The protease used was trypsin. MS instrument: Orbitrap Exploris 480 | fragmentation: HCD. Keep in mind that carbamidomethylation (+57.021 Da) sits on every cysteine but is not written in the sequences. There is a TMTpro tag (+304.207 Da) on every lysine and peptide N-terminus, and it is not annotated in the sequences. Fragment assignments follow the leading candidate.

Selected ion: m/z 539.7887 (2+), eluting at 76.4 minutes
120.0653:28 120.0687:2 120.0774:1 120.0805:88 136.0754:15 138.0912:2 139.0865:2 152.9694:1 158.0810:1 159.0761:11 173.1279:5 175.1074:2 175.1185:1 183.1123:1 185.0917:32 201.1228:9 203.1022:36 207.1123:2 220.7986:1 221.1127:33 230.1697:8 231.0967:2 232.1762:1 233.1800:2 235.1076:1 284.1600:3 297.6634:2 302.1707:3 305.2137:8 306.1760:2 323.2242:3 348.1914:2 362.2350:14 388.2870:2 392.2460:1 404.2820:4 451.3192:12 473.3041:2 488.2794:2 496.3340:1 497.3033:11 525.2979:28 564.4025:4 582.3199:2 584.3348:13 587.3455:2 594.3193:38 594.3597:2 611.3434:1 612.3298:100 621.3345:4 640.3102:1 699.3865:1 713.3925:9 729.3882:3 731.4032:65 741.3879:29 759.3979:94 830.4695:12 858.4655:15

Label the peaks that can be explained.
y1: 120.0653
y2: 221.1127
b1: 362.2350
b2: 525.2979
b3: 612.3298
b4: 759.3979
b5: 858.4655
y2-H2O: 203.1022
y3-H2O: 302.1707
b3-H2O: 594.3193
b4-H2O: 741.3879
a2: 497.3033
a3: 584.3348
a4: 731.4032
a5: 830.4695
int VT-CO: 173.1279
int VT-H2O: 183.1123
int VT: 201.1228
int SF-CO: 207.1123
int SF: 235.1076
int FVT: 348.1914
imm F: 120.0805
imm Y: 136.0754
cleaved tag: 305.2137

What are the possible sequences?
* GYSFVTT (99%)

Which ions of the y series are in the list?
y1 and y2.

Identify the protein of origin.
Actin, alpha skeletal muscle (ACTA1, P68133), residues 199 to 205 (not unique: other genes encoding it, 3).

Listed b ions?
b1, b2, b3, b4 and b5.